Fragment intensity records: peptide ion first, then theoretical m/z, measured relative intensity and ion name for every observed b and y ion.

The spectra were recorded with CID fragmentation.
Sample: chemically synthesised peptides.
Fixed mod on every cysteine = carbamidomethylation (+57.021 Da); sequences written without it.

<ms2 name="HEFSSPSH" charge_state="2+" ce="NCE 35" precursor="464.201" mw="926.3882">
<peak_list>
  <Peak moz="661.29" y="100" ion="y6"/>
  <Peak moz="267.11" y="65" ion="b2"/>
  <Peak moz="772.33" y="45" ion="b7"/>
  <Peak moz="790.34" y="33" ion="y7"/>
  <Peak moz="156.08" y="29" ion="y1"/>
  <Peak moz="340.16" y="19" ion="y3"/>
  <Peak moz="514.23" y="15" ion="y5"/>
  <Peak moz="395.67" y="12" ion="y7^2"/>
  <Peak moz="414.18" y="11" ion="b3"/>
  <Peak moz="588.24" y="11" ion="b5"/>
  <Peak moz="427.19" y="8" ion="y4"/>
  <Peak moz="243.11" y="6" ion="y2"/>
  <Peak moz="501.21" y="4" ion="b4"/>
  <Peak moz="685.29" y="3" ion="b6"/>
  <Peak moz="386.67" y="1" ion="b7^2"/>
</peak_list>
</ms2>

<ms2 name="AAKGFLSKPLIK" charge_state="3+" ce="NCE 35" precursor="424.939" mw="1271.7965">
<peak_list>
  <Peak moz="565.87" y="100" ion="y10^2"/>
  <Peak moz="470.33" y="86" ion="y4"/>
  <Peak moz="501.82" y="41" ion="y9^2"/>
  <Peak moz="588.35" y="37" ion="b6"/>
  <Peak moz="675.38" y="30" ion="b7"/>
  <Peak moz="601.39" y="25" ion="y11^2"/>
  <Peak moz="685.46" y="24" ion="y6"/>
  <Peak moz="475.27" y="22" ion="b5"/>
  <Peak moz="563.85" y="18" ion="b11^2"/>
  <Peak moz="147.11" y="17" ion="y1"/>
  <Peak moz="235.67" y="12" ion="y4^2"/>
  <Peak moz="130.60" y="11" ion="y2^2"/>
  <Peak moz="343.23" y="11" ion="y6^2"/>
  <Peak moz="507.31" y="11" ion="b10^2"/>
  <Peak moz="598.43" y="8" ion="y5"/>
  <Peak moz="399.78" y="7" ion="y7^2"/>
  <Peak moz="402.24" y="7" ion="b8^2"/>
  <Peak moz="143.08" y="6" ion="b2"/>
  <Peak moz="260.20" y="6" ion="y2"/>
  <Peak moz="803.48" y="6" ion="b8"/>
  <Peak moz="328.20" y="3" ion="b4"/>
  <Peak moz="473.31" y="3" ion="y8^2"/>
  <Peak moz="271.18" y="2" ion="b3"/>
  <Peak moz="299.72" y="2" ion="y5^2"/>
  <Peak moz="373.28" y="2" ion="y3"/>
  <Peak moz="294.68" y="1" ion="b6^2"/>
  <Peak moz="338.19" y="1" ion="b7^2"/>
  <Peak moz="1002.63" y="1" ion="y9"/>
  <Peak moz="1013.61" y="1" ion="b10"/>
</peak_list>
</ms2>

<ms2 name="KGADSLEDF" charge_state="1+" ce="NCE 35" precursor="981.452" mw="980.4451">
<peak_list>
  <Peak moz="816.37" y="100" ion="b8"/>
  <Peak moz="701.35" y="25" ion="b7"/>
  <Peak moz="372.19" y="14" ion="b4"/>
  <Peak moz="572.30" y="13" ion="b6"/>
  <Peak moz="853.36" y="6" ion="y8"/>
  <Peak moz="796.34" y="2" ion="y7"/>
  <Peak moz="459.22" y="1" ion="b5"/>
</peak_list>
</ms2>

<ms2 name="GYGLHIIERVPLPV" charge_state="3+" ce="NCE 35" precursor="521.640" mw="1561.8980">
<peak_list>
  <Peak moz="674.89" y="100" ion="b12^2"/>
  <Peak moz="215.14" y="17" ion="y2"/>
  <Peak moz="671.91" y="12" ion="y12^2"/>
  <Peak moz="569.82" y="4" ion="b10^2"/>
  <Peak moz="618.35" y="2" ion="b11^2"/>
  <Peak moz="723.42" y="2" ion="b13^2"/>
</peak_list>
</ms2>

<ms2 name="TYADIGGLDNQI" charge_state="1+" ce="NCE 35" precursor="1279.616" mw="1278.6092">
<peak_list>
  <Peak moz="1148.52" y="100" ion="b11"/>
  <Peak moz="716.36" y="57" ion="y7"/>
  <Peak moz="1015.51" y="34" ion="y10"/>
  <Peak moz="906.42" y="32" ion="b9"/>
  <Peak moz="791.39" y="31" ion="b8"/>
  <Peak moz="829.44" y="28" ion="y8"/>
  <Peak moz="1020.46" y="28" ion="b10"/>
  <Peak moz="944.47" y="20" ion="y9"/>
  <Peak moz="659.34" y="12" ion="y6"/>
  <Peak moz="678.31" y="8" ion="b7"/>
  <Peak moz="564.27" y="7" ion="b5"/>
  <Peak moz="602.31" y="6" ion="y5"/>
  <Peak moz="621.29" y="4" ion="b6"/>
  <Peak moz="489.23" y="3" ion="y4"/>
  <Peak moz="374.20" y="2" ion="y3"/>
  <Peak moz="451.18" y="2" ion="b4"/>
  <Peak moz="1178.57" y="2" ion="y11"/>
</peak_list>
</ms2>

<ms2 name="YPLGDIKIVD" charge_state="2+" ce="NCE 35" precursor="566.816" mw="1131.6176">
<peak_list>
  <Peak moz="485.28" y="100" ion="y9^2"/>
  <Peak moz="500.30" y="73" ion="b9^2"/>
  <Peak moz="759.42" y="49" ion="y7"/>
  <Peak moz="872.51" y="42" ion="y8"/>
  <Peak moz="233.11" y="30" ion="y2"/>
  <Peak moz="900.52" y="26" ion="b8"/>
  <Peak moz="546.26" y="25" ion="b5"/>
  <Peak moz="787.43" y="23" ion="b7"/>
  <Peak moz="261.12" y="21" ion="b2"/>
  <Peak moz="587.38" y="17" ion="y5"/>
  <Peak moz="374.21" y="14" ion="b3"/>
  <Peak moz="436.76" y="11" ion="y8^2"/>
  <Peak moz="474.29" y="11" ion="y4"/>
  <Peak moz="450.76" y="10" ion="b8^2"/>
  <Peak moz="659.34" y="10" ion="b6"/>
  <Peak moz="702.40" y="10" ion="y6"/>
  <Peak moz="999.59" y="6" ion="b9"/>
  <Peak moz="431.23" y="5" ion="b4"/>
  <Peak moz="969.56" y="5" ion="y9"/>
  <Peak moz="346.20" y="4" ion="y3"/>
  <Peak moz="380.22" y="3" ion="y7^2"/>
  <Peak moz="394.22" y="2" ion="b7^2"/>
</peak_list>
</ms2>

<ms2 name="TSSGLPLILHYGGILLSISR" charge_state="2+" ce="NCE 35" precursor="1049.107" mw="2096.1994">
<peak_list>
  <Peak moz="1215.68" y="100" ion="y11"/>
  <Peak moz="826.50" y="94" ion="y15^2"/>
  <Peak moz="1328.77" y="87" ion="y12"/>
  <Peak moz="1078.63" y="61" ion="y10"/>
  <Peak moz="915.56" y="53" ion="y9"/>
  <Peak moz="1651.99" y="45" ion="y15"/>
  <Peak moz="1019.59" y="28" ion="b10"/>
  <Peak moz="858.54" y="25" ion="y8"/>
  <Peak moz="1441.85" y="23" ion="y13"/>
  <Peak moz="1182.65" y="22" ion="b11"/>
  <Peak moz="688.44" y="15" ion="y6"/>
  <Peak moz="882.53" y="14" ion="b9"/>
  <Peak moz="911.55" y="14" ion="y17^2"/>
  <Peak moz="955.07" y="14" ion="y18^2"/>
  <Peak moz="462.27" y="10" ion="y4"/>
  <Peak moz="769.45" y="10" ion="b8"/>
  <Peak moz="861.99" y="10" ion="b17^2"/>
  <Peak moz="1239.67" y="10" ion="b12"/>
  <Peak moz="1635.95" y="10" ion="b16"/>
  <Peak moz="648.85" y="9" ion="b13^2"/>
  <Peak moz="998.58" y="9" ion="y19^2"/>
  <Peak moz="918.54" y="8" ion="b18^2"/>
  <Peak moz="575.35" y="7" ion="y5"/>
  <Peak moz="608.35" y="7" ion="y11^2"/>
  <Peak moz="656.36" y="7" ion="b7"/>
  <Peak moz="1409.78" y="7" ion="b14"/>
  <Peak moz="1522.86" y="7" ion="b15"/>
  <Peak moz="620.34" y="6" ion="b12^2"/>
  <Peak moz="721.43" y="6" ion="y13^2"/>
  <Peak moz="818.48" y="6" ion="b16^2"/>
  <Peak moz="1554.94" y="6" ion="y14"/>
  <Peak moz="446.22" y="5" ion="b5"/>
  <Peak moz="801.52" y="5" ion="y7"/>
  <Peak moz="664.89" y="4" ion="y12^2"/>
  <Peak moz="761.94" y="4" ion="b15^2"/>
  <Peak moz="543.28" y="3" ion="b6"/>
  <Peak moz="962.05" y="3" ion="b19^2"/>
  <Peak moz="1296.69" y="3" ion="b13"/>
  <Peak moz="1923.09" y="3" ion="b19"/>
  <Peak moz="375.24" y="2" ion="y3"/>
  <Peak moz="539.82" y="2" ion="y10^2"/>
  <Peak moz="591.83" y="2" ion="b11^2"/>
  <Peak moz="705.39" y="2" ion="b14^2"/>
  <Peak moz="777.97" y="2" ion="y14^2"/>
  <Peak moz="333.14" y="1" ion="b4"/>
  <Peak moz="510.30" y="1" ion="b10^2"/>
  <Peak moz="1722.98" y="1" ion="b17"/>
  <Peak moz="1836.06" y="1" ion="b18"/>
</peak_list>
</ms2>

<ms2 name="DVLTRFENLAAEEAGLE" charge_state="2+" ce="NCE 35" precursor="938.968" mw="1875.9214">
<peak_list>
  <Peak moz="865.44" y="100" ion="b16^2"/>
  <Peak moz="808.90" y="53" ion="b15^2"/>
  <Peak moz="1159.61" y="53" ion="b10"/>
  <Peak moz="1088.57" y="51" ion="b9"/>
  <Peak moz="1230.65" y="40" ion="b11"/>
  <Peak moz="1359.69" y="34" ion="b12"/>
  <Peak moz="789.36" y="28" ion="y8"/>
  <Peak moz="718.33" y="26" ion="y7"/>
  <Peak moz="861.45" y="17" ion="b7"/>
  <Peak moz="1488.73" y="17" ion="b13"/>
  <Peak moz="647.29" y="16" ion="y6"/>
  <Peak moz="975.49" y="14" ion="b8"/>
  <Peak moz="518.25" y="13" ion="y5"/>
  <Peak moz="744.87" y="13" ion="b13^2"/>
  <Peak moz="1559.77" y="12" ion="b14"/>
  <Peak moz="780.39" y="11" ion="b14^2"/>
  <Peak moz="389.20" y="9" ion="y4"/>
  <Peak moz="1016.49" y="9" ion="y10"/>
  <Peak moz="902.45" y="8" ion="y9"/>
  <Peak moz="585.34" y="6" ion="b5"/>
  <Peak moz="831.92" y="6" ion="y15^2"/>
  <Peak moz="732.40" y="5" ion="b6"/>
  <Peak moz="1145.53" y="5" ion="y11"/>
  <Peak moz="1616.79" y="5" ion="b15"/>
  <Peak moz="318.17" y="3" ion="y3"/>
  <Peak moz="680.35" y="3" ion="b12^2"/>
  <Peak moz="1292.60" y="3" ion="y12"/>
  <Peak moz="615.83" y="2" ion="b11^2"/>
  <Peak moz="724.85" y="2" ion="y13^2"/>
  <Peak moz="775.38" y="2" ion="y14^2"/>
</peak_list>
</ms2>